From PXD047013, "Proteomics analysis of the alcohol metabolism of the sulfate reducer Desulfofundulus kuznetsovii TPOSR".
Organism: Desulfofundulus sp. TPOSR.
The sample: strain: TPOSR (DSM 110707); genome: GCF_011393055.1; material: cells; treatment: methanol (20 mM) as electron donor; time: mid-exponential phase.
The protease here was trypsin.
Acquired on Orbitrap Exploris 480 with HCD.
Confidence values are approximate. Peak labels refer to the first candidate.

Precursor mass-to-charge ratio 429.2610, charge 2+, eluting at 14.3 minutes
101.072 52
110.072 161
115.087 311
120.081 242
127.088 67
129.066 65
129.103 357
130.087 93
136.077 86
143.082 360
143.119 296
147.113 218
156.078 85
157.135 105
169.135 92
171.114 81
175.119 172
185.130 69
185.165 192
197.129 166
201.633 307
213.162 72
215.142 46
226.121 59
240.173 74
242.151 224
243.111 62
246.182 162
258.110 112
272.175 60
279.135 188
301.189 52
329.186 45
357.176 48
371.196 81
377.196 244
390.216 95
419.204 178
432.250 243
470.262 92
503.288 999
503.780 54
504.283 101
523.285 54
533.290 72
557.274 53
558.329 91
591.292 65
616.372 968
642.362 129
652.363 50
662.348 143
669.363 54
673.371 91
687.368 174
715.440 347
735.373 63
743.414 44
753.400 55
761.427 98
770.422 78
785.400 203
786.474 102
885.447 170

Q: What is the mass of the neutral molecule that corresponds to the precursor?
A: 856.507 Da; that is (m/z − 1.00728) times 2.

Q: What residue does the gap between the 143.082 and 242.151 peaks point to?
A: Gap: 99.069 | Match: valine (V) | Residue mass: 99.068

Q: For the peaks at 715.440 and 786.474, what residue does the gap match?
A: Observed difference: 71.034. Matching residue: alanine (A). Residue mass: 71.037.

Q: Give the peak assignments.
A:
147.113 → y1 +K
246.182 → y2 +V
432.250 → y4 +GE
503.288 → y5 +A
616.372 → y6 +L
715.440 → y7 +V
786.474 → y8 +A
143.082 → b2 +AA
242.151 → b3 +V
129.103 → y1-H2O
130.087 → y1-NH3
115.087 → a2
101.072 → int. AG-CO
129.066 → int. AG
143.119 → int. AV-CO
157.135 → int. LA-CO
171.114 → int. AV
185.130 → int. LA
185.165 → int. VL-CO
213.162 → int. VL
258.110 → int. AGE
357.176 → int. AGEV
371.196 → int. LAGE

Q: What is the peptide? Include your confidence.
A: AAVLAGEVK (high)